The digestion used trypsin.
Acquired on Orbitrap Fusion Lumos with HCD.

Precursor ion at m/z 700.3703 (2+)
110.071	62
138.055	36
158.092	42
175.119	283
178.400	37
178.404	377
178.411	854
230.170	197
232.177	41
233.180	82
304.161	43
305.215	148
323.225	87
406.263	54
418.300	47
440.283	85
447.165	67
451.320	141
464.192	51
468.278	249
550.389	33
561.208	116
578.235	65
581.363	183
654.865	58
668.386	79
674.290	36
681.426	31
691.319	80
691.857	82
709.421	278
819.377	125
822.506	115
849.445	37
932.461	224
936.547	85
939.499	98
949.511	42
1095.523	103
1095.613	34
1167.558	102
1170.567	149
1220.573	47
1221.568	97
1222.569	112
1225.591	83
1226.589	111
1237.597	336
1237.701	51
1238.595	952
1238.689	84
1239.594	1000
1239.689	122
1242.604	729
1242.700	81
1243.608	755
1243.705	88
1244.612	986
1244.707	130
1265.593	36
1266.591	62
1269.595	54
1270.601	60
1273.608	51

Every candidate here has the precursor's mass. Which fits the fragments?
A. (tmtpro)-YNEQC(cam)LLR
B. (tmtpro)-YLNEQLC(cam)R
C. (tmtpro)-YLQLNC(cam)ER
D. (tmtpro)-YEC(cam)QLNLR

(tmtpro)-YLQLNC(cam)ER, option C. Matches (b and y ions) = 3 for A, 5 for B, 12 for C and 3 for D.

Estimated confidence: confident, 99%
Fragment matches: 158.092 y1-NH3; 175.119 y1; 304.161 y2; 305.215 intact tag; 440.283 a1; 447.165 y3-NH3; 464.192 y3; 468.278 b1; 561.208 y4-NH3; 578.235 y4; 581.363 b2; 674.290 y5-NH3; 681.426 a3; 691.319 y5; 691.857 parent-NH3^2; 709.421 b3; 819.377 y6; 822.506 b4; 932.461 y7; 936.547 b5